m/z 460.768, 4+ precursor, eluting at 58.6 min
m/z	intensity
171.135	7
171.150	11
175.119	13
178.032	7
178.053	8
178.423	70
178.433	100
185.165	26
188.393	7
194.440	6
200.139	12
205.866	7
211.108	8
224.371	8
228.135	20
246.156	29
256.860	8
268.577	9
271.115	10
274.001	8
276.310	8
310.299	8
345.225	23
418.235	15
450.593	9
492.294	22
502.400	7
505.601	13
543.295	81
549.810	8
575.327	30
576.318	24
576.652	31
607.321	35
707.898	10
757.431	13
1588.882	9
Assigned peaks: 175.119 y1, 246.156 y2, 345.225 y3, 492.294 y4, 607.321 y5, 707.898 y12^2, 757.431 y13^2, 228.135 b2, 211.108 b2-NH3, 200.139 a2
Possible identities:
* VQVVAGKKYFIDFVAR 0.99
PTMs: none; Monoisotopic mass: 1839.0407 Da; Backbone bonds with an ion: 8 of 15; Protein match: Kininogen-1 (KNG1, P01042); Location: 309-324; Precursor neutral mass: 1839.043 Da; Residues the ladder does not order: V1-Q2, A5-I11

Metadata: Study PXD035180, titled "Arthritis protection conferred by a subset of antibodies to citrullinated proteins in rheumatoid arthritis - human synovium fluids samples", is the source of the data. The specimen is from Homo sapiens. The sample: material: synovial fluid, immunoprecipitated; clinical group: rheumatoid arthritis. Proteolytic enzyme: trypsin. Fragmentation was carried out by HCD, with Orbitrap Fusion Lumos as the instrument.